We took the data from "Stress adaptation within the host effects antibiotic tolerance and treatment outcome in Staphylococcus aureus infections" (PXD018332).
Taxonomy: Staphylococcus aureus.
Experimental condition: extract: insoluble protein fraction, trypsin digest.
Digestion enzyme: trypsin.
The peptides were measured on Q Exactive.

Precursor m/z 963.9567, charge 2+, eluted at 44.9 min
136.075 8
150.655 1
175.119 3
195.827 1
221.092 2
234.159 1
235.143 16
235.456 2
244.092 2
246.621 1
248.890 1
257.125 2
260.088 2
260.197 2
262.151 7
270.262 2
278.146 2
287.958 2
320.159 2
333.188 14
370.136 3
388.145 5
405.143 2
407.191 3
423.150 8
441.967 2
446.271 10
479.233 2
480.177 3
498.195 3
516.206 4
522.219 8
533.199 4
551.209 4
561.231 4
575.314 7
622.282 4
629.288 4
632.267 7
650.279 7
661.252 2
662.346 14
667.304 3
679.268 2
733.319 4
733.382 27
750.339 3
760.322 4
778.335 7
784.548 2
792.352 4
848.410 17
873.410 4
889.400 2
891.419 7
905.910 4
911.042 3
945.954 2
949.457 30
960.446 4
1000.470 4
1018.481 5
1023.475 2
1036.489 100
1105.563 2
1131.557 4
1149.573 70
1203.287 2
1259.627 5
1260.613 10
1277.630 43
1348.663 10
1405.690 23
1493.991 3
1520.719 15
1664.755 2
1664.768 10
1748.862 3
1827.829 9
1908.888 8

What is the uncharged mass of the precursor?
Take the m/z, subtract 1.00728, multiply what remains by 2, and you get 1925.899 Da.

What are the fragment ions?
  136.075 Y immonium
  175.119 y(1)
  221.092 YG internal
  235.143 a(2)
  244.092 DGA internal
  257.125 GAQ internal
  260.088 GSD internal
  262.151 y(2)
  320.159 b(3)
  333.188 y(3)
  407.191 b(4)
  423.150 YGSD internal
  446.271 y(4)
  522.219 b(5)
  561.231 b(6)-H2O
  575.314 y(5)
  622.282 a(7)
  632.267 b(7)-H2O
  650.279 b(7)
  662.346 y(6)
  733.382 y(7)
  750.339 a(8)
  760.322 b(8)-H2O
  778.335 b(8)
  848.410 y(8)
  873.410 b(9)-H2O
  891.419 b(9)
  905.910 y(18)-NH3^2
  949.457 y(9)
  960.446 b(10)-H2O
  1018.481 y(10)-H2O
  1036.489 y(10)
  1131.557 y(11)-H2O
  1149.573 y(11)
  1259.627 y(12)-H2O
  1260.613 y(12)-NH3
  1277.630 y(12)
  1348.663 y(13)
  1405.690 y(14)
  1520.719 y(15)
  1664.768 y(17)
  1827.829 y(18)

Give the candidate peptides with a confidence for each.
VYGSDGAQLSTDASELASR, probability 99%